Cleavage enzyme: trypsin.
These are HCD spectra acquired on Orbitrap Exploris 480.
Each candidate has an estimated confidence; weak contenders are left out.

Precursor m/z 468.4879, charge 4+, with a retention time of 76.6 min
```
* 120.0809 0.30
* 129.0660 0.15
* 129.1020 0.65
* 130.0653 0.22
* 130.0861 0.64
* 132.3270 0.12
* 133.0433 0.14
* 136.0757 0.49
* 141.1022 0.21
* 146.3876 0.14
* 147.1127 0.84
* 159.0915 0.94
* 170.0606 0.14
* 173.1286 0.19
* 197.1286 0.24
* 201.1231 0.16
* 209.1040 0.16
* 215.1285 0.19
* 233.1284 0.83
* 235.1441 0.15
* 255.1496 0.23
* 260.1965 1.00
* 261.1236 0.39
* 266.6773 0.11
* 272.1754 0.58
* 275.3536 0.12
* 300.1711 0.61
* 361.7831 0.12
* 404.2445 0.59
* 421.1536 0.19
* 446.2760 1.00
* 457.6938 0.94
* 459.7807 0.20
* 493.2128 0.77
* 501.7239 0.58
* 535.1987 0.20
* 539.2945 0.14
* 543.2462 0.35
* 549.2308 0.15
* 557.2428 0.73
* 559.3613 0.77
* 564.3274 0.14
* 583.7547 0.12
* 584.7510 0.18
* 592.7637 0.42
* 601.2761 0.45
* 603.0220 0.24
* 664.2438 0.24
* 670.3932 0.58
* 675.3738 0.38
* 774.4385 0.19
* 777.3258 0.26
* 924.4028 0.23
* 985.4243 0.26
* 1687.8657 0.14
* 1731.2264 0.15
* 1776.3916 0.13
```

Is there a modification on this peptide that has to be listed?
Yes (carbamidomethylation on C3).

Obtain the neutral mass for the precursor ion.
With 1.00728 as the proton mass, (m/z − 1.00728) × 4 = 1869.922 Da.

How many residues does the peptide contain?
Peptide length = 15 residues.

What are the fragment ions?
129.1020 (y1-H2O), 130.0861 (y1-NH3), 133.0433 (immonium C(cam)), 136.0757 (immonium Y), 147.1127 (y1), 159.0915 (immonium W), 209.1040 (int(HA)), 215.1285 (y3-NH3²⁺), 233.1284 (a2), 260.1965 (y2), 261.1236 (b2), 272.1754 (int(LW-CO)), 300.1711 (int(LW)), 421.1536 (b3), 446.2760 (y3), 457.6938 (b7²⁺), 493.2128 (b8²⁺), 535.1987 (b4), 539.2945 (y9-NH3²⁺), 557.2428 (b9²⁺), 559.3613 (y4), 583.7547 (b10-H2O²⁺), 592.7637 (b10²⁺), 664.2438 (b5), 670.3932 (y5-NH3), 777.3258 (b6), 985.4243 (b8)

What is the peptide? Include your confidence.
{"PYC(+57.02)NEIHAQAQLWLK": "99%"}

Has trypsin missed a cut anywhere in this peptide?
No missed sites.

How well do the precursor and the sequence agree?
The error is +1.6 ppm, given a calculated m/z of 468.4872.